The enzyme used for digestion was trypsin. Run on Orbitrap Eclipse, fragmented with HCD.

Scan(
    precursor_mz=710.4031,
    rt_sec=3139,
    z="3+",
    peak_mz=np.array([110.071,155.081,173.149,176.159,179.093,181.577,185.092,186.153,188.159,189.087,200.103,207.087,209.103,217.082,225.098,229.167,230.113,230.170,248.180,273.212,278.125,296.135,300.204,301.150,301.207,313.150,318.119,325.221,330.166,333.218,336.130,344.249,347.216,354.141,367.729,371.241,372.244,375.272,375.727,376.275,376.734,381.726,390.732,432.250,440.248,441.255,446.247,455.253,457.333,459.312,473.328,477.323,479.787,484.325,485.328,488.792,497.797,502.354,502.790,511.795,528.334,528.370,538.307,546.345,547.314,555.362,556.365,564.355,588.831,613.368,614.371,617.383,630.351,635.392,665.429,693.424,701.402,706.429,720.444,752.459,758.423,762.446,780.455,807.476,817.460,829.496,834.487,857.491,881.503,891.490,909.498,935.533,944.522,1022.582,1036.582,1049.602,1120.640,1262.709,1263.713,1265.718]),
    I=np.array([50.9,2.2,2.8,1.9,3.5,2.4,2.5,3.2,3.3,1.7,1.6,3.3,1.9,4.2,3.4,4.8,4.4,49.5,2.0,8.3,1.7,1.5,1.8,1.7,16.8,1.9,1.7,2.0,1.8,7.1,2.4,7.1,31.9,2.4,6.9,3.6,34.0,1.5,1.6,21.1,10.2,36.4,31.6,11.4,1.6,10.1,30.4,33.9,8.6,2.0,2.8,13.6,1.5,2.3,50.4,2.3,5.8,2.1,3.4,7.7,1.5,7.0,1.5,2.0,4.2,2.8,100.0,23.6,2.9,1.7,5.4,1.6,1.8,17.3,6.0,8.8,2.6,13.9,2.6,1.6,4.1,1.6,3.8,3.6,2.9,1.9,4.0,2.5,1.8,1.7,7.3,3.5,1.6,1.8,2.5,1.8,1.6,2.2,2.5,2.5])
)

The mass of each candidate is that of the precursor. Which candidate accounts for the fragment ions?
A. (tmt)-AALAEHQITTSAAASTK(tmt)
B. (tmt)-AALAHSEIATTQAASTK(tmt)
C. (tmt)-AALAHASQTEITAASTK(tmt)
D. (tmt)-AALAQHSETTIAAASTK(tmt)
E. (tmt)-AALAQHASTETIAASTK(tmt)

B ((tmt)-AALAHSEIATTQAASTK(tmt)). Count of matched b and y ions: 10 for A, 21 for B, 13 for C, 9 for D and 10 for E.

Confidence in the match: 99%
What each peak is: 376.28 [y1]; 477.32 [y2]; 564.36 [y3]; 635.39 [y4]; 706.43 [y5]; 834.49 [y6]; 935.53 [y7]; 1036.58 [y8]; 301.21 [b1]; 372.24 [b2]; 485.33 [b3]; 556.37 [b4]; 693.42 [b5]; 347.22 [b5++]; 780.46 [b6]; 390.73 [b6++]; 909.50 [b7]; 455.25 [b7++]; 1022.58 [b8]; 511.80 [b8++]; 547.31 [b9++]; 459.31 [y2-H2O]; 546.35 [y3-H2O]; 617.38 [y4-H2O]; 817.46 [y6-NH3]; 762.45 [b6-H2O]; 381.73 [b6-H2O++]; 891.49 [b7-H2O]; 446.25 [b7-H2O++]; 502.79 [b8-H2O++]; 538.31 [b9-H2O++]; 588.83 [b10-H2O++]; 273.21 [a1]; 344.25 [a2]; 457.33 [a3]; 528.37 [a4]; 665.43 [a5]; 752.46 [a6]; 881.50 [a7]; 189.09 [int. ST]; 200.10 [int. QA]; 207.09 [int. HS-H2O]; 209.10 [int. AH]; 217.08 [int. SE]; 225.10 [int. HS]; 230.11 [int. TQ]; 278.13 [int. AHS-H2O]; 296.14 [int. AHS]; 301.15 [int. TQA]; 330.17 [int. SEI]; 336.13 [int. HSE-H2O]; 354.14 [int. HSE]; 110.07 [H immonium]; 230.17 [intact tag]
Another precursor seems to contribute: (tmt)-AALESGVSTK(tmt) (2+, m/z 710.92): 614.37 [b4]; 701.40 [b5]; 720.44 [y5]; 758.42 [b6]; 807.48 [y6]; 857.49 [b7]; 944.52 [b8]; 1049.60 [y8]; 1120.64 [y9]